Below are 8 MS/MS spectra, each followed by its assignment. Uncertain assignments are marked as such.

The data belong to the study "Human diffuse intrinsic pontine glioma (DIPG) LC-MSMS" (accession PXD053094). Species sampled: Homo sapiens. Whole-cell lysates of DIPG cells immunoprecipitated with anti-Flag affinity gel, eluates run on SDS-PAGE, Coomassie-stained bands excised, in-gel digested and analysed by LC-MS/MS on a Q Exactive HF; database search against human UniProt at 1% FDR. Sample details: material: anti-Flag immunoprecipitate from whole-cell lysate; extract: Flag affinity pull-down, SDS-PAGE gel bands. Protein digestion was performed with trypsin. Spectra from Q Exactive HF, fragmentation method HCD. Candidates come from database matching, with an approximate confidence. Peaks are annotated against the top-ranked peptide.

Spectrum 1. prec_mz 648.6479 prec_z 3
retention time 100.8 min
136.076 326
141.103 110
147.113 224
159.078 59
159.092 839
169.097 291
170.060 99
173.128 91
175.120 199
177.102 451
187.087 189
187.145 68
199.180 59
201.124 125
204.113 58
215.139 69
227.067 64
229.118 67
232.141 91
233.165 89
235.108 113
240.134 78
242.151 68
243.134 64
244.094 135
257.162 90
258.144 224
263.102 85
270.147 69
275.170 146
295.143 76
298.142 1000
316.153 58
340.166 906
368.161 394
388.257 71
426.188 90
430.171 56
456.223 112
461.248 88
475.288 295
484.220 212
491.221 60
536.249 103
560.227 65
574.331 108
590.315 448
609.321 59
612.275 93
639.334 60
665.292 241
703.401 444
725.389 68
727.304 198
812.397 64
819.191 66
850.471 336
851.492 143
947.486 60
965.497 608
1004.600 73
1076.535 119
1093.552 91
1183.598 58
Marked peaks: 147.113 (y(1) +K); 275.170 (y(2) +Q); 388.257 (y(3) +L); 475.288 (y(4) +S); 590.315 (y(5) +D); 703.401 (y(6) +L); 850.471 (y(7) +F); 965.497 (y(8) +D); 1093.552 (y(9) +Q); 368.161 (b(2) +(cam)-FY); 536.249 (b(4) +PA); 665.292 (b(5) +E); 257.162 (y(2)-H2O); 258.144 (y(2)-NH3); 947.486 (y(8)-H2O); 1076.535 (y(9)-NH3); 177.102 (a(1)); 340.166 (a(2)); 141.103 (internal-PA-CO); 169.097 (internal-PA); 173.128 (internal-SL-CO); 201.124 (internal-SL); 229.118 (internal-LD); 235.108 (internal-DF-CO); 242.151 (internal-LQ); 244.094 (internal-QD); 263.102 (internal-DF); 298.142 (internal-PAE); 316.153 (internal-LDS); 430.171 (internal-WQD); 484.220 (internal-PAEW); 612.275 (internal-PAEWQ); 727.304 (internal-PAEWQD); 136.076 (Y immonium); 159.092 (W immonium)
Top candidate: (cam)-FYPAEWQDFLDSLQK
Confidence in the match: 0.70
Alternatives: another sequence or form 0.30

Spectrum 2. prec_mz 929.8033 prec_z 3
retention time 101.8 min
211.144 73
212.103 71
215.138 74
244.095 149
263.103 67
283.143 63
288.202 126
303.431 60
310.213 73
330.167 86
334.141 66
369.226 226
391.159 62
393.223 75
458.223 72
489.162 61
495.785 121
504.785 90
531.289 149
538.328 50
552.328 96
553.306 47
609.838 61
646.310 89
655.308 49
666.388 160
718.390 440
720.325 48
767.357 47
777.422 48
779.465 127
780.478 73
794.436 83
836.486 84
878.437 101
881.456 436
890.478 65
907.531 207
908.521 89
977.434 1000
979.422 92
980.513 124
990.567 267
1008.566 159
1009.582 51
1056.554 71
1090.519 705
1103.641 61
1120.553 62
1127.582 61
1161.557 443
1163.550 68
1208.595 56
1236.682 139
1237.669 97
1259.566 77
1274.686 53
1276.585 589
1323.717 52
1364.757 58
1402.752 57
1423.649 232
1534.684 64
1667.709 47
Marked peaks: 288.202 (y(2) +IR); 531.289 (y(4) +NE); 646.310 (y(5) +D); 977.434 (y(8) +D(-h2o)FS); 1090.519 (y(9) +I); 1161.557 (y(10) +A); 1276.585 (y(11) +D); 1423.649 (y(12) +F); 211.144 (b(2) +IP); 310.213 (b(3) +V); 666.388 (b(6) +IEN); 779.465 (b(7) +L); 836.486 (b(8) +G); 907.531 (b(9) +A); 1008.566 (b(10) +T); 1236.682 (b(12) +LD); 1364.757 (b(13) +Q); 1259.566 (y(11)-NH3); 1534.684 (y(13)-NH3); 767.357 (y(13)-H2O^2+); 990.567 (b(10)-H2O); 1103.641 (b(11)-H2O); 215.138 (internal-TL); 244.095 (internal-EN); 263.103 (internal-FD); 330.167 (internal-TLD); 334.141 (internal-FDA); 391.159 (internal-DQF); 458.223 (internal-TLDQ)
Top candidate: IPVIENLGATLDQFDAID(-h2o)FSDNEIR
Confidence in the match: 0.55
Alternatives: IPVIENLGATLDQFDAIDFS(-h2o)DNEIR 0.25; IPVIENLGATLDQFDAIDFSD(-h2o)NEIR 0.05
Too few site-determining ions to place the modification firmly.
Source protein: U2 small nuclear ribonucleoprotein A' (SNRPA1, P09661)
Location: 31-55

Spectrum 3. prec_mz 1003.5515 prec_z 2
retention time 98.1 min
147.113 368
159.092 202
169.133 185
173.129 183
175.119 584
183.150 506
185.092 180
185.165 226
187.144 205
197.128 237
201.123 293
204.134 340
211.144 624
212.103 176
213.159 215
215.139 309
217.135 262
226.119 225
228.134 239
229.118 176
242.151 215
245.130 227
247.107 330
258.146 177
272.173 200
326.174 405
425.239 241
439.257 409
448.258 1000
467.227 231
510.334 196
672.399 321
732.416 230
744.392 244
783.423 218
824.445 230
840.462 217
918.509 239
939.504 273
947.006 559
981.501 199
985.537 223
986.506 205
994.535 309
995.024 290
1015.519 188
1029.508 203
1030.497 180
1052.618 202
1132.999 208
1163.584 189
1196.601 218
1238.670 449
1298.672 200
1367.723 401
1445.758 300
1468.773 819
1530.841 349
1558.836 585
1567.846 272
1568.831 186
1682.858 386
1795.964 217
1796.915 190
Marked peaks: no ion series assigned
Top candidate: unassigned

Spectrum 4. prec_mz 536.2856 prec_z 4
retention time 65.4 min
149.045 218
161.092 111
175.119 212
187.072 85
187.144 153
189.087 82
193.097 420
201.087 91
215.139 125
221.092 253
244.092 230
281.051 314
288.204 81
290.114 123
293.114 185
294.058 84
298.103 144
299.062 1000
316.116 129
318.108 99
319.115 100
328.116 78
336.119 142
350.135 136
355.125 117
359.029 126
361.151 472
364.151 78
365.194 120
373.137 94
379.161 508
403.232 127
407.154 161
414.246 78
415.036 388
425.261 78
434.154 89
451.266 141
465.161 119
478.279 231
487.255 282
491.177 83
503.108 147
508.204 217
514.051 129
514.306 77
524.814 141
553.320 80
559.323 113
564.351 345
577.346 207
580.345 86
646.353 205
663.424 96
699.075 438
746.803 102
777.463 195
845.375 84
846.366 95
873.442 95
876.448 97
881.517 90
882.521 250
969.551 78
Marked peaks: 175.119 (y(1) +R); 288.204 (y(2) +I); 425.261 (y(3) +H); 553.320 (y(4) +Q); 365.194 (b(3) +(cam)-HGL); 478.279 (b(4) +L); 577.346 (b(5) +V)
Top candidate: (cam)-HGLLVPNNTTDQELQHIR
Confidence in the match: 0.40
Alternatives: another sequence or form 0.60

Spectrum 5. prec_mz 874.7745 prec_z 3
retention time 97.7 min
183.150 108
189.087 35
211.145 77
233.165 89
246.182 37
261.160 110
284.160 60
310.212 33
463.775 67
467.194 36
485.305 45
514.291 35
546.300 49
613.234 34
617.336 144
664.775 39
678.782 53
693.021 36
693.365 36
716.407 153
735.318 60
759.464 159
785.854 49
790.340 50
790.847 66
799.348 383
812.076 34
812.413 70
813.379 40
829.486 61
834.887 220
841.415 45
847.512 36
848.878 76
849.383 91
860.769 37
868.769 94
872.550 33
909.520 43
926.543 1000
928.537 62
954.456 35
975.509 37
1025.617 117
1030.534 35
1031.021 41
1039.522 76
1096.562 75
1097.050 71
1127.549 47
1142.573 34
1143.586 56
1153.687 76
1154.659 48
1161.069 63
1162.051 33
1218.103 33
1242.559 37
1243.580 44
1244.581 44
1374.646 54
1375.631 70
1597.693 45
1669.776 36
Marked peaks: 546.300 (y(5)); 617.336 (y(6) +A); 716.407 (y(7) +V); 829.486 (y(8) +L); 926.543 (y(9) +P); 463.775 (y(9)^2+); 1025.617 (y(10) +V); 1161.069 (y(21)^2+); 812.076 (y(22)^3+ +I); 189.087 (b(2) +TS); 1597.693 (b(14)); 909.520 (y(9)-NH3); 284.160 (b(3)-H2O); 868.769 (prec-H2O^3+); 183.150 (internal-PL-CO); 211.145 (internal-PL); 310.212 (internal-VPL); 812.413 (y(22)^3+ M+1)
Top candidate: TSIEDQDELSSLLQVPLVAGTVNR and a calcium ion in place of two protons (+37.947 Da), position not fixed by the fragments
Confidence in the match: 0.40
Alternatives: another sequence or form 0.60

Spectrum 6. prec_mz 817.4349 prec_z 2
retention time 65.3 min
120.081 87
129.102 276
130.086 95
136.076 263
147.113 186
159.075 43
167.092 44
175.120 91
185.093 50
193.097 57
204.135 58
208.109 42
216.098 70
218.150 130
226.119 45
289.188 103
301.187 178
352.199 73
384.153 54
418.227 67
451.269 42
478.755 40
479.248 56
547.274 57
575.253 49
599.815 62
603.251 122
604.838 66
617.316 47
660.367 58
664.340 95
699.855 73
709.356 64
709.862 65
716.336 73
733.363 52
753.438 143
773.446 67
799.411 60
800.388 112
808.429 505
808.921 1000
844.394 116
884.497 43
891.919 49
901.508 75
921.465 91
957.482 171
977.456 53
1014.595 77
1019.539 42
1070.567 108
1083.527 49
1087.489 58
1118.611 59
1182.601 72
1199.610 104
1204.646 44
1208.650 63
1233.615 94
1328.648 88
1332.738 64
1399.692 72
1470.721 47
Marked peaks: no ion series assigned
Top candidate: not identified

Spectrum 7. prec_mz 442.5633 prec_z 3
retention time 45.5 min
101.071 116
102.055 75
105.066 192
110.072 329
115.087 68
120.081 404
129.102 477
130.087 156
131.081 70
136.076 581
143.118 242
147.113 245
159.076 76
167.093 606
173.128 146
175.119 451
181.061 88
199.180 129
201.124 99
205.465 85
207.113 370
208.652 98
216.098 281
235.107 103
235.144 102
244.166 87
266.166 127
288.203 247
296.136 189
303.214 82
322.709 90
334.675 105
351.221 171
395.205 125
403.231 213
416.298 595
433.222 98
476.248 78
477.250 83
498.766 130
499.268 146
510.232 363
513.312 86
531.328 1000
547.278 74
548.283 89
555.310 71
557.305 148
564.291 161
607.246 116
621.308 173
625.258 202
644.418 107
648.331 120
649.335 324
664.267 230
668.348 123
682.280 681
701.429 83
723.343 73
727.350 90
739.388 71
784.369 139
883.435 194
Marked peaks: 147.113 (y(1) +K); 303.214 (y(2) +R); 416.298 (y(3) +I); 208.652 (y(3)^2+); 531.328 (y(4) +D); 266.166 (y(4)^2+); 322.709 (y(5)^2+ +L); 701.429 (y(6) +G); 351.221 (y(6)^2+); 296.136 (b(2) +(cam)-HT); 395.205 (b(3) +V); 510.232 (b(4) +D); 625.258 (b(5) +D); 682.280 (b(6) +G); 129.102 (y(1)-H2O); 130.087 (y(1)-NH3); 513.312 (y(4)-H2O); 557.305 (y(10)-H2O^2+); 607.246 (b(5)-H2O); 664.267 (b(6)-H2O); 167.093 (a(1)); 173.128 (internal-TV-CO); 201.124 (internal-TV); 110.072 (H immonium)
Top candidate: (cam)-HTVDDGLDIRK
Confidence in the match: 0.60
Alternatives: another sequence or form 0.40

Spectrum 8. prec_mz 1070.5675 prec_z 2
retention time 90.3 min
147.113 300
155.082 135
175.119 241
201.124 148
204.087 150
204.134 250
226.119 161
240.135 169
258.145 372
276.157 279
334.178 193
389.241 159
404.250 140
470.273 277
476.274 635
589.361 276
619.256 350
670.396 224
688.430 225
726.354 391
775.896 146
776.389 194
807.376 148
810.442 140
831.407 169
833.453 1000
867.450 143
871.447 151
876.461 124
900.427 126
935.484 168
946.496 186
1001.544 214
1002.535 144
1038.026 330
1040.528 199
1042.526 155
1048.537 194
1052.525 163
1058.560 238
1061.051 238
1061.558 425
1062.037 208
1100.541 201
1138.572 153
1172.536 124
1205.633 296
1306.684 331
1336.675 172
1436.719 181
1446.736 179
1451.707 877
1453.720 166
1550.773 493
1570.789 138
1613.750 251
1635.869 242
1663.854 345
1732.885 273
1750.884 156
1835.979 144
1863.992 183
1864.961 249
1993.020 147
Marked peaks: 147.113 (y(1) +K); 276.157 (y(2) +E); 389.241 (y(3) +I); 476.274 (y(4) +S); 589.361 (y(5) +I); 688.430 (y(6) +V); 1138.572 (y(10)); 1306.684 (y(12) +PA); 1570.789 (y(14) +TY); 470.273 (b(4)); 670.396 (b(6) +VT); 833.453 (b(7) +Y); 1001.544 (b(9) +PA); 1058.560 (b(10) +G); 1205.633 (b(11) +F); 1336.675 (b(12) +M); 1451.707 (b(13) +D); 726.354 (b(13)^2+); 1550.773 (b(14) +V); 775.896 (b(14)^2+); 1663.854 (b(15) +I); 1750.884 (b(16) +S); 1863.992 (b(17) +I); 1993.020 (b(18) +E); 258.145 (y(2)-H2O); 1732.885 (b(16)-H2O); 1635.869 (a(15)); 1835.979 (a(17)); 1061.051 (prec-H2O^2+); 1061.558 (prec-NH3^2+); 201.124 (internal-VT); 226.119 (internal-PAG); 619.256 (internal-PAGFMD)
Top candidate: VRVDVTYPAGFMDVISIEK picked at isotope +1
Confidence in the match: 0.99
Modified residues: none
Source protein: Small ribosomal subunit protein eS4, Y isoform 1 (RPS4Y1, P22090)
Location: 76-94